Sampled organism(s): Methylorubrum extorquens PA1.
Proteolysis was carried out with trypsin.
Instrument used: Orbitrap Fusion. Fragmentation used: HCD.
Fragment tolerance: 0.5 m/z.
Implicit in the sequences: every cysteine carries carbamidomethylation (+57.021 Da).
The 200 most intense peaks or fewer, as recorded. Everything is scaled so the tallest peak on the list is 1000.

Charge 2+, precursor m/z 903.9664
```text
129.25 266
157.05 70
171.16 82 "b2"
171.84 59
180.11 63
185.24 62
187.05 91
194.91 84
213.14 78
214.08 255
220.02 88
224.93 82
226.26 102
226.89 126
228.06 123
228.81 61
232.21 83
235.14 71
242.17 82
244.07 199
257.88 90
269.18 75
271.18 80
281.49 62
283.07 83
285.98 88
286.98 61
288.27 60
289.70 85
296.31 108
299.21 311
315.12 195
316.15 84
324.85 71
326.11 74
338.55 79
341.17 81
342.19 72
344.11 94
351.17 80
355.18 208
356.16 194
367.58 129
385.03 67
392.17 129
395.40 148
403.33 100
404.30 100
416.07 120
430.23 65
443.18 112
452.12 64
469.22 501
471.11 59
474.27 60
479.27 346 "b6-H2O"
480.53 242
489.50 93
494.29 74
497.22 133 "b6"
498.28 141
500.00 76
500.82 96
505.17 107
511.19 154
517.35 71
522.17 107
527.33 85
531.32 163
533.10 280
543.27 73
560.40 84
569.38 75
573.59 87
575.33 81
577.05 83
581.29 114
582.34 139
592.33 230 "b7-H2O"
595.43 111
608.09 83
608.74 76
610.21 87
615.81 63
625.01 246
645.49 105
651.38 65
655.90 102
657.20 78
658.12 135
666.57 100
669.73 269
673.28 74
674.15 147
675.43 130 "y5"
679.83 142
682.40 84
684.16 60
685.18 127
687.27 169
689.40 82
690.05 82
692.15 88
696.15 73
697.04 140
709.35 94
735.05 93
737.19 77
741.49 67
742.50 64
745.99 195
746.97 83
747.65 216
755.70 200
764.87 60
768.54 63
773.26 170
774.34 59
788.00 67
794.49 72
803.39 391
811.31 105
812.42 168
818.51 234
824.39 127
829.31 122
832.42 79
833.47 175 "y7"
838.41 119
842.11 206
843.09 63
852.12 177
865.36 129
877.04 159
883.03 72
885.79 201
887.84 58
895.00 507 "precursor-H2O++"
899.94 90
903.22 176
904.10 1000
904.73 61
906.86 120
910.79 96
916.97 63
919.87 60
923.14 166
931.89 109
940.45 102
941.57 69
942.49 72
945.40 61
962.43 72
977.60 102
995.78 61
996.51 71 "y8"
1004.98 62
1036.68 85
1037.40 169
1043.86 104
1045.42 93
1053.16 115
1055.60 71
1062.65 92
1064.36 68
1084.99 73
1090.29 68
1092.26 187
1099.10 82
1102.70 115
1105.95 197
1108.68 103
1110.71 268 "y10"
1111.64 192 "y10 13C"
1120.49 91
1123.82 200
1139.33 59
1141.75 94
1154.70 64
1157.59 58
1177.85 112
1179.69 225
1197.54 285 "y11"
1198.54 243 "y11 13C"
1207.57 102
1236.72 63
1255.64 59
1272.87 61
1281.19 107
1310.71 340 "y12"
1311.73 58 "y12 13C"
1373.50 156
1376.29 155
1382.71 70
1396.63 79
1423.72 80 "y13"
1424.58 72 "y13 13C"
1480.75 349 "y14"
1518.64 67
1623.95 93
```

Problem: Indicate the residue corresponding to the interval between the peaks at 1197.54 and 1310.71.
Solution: Subtraction gives 113.17, which matches the residue mass of leucine or isoleucine (L/I) (113.08).

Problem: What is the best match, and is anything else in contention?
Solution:
* GLGVGLLSGGYGTEELER | 0.99

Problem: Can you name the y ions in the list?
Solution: y5, y7, y8, y10, y11, y12, y13 and y14.

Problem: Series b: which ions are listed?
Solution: b2 and b6.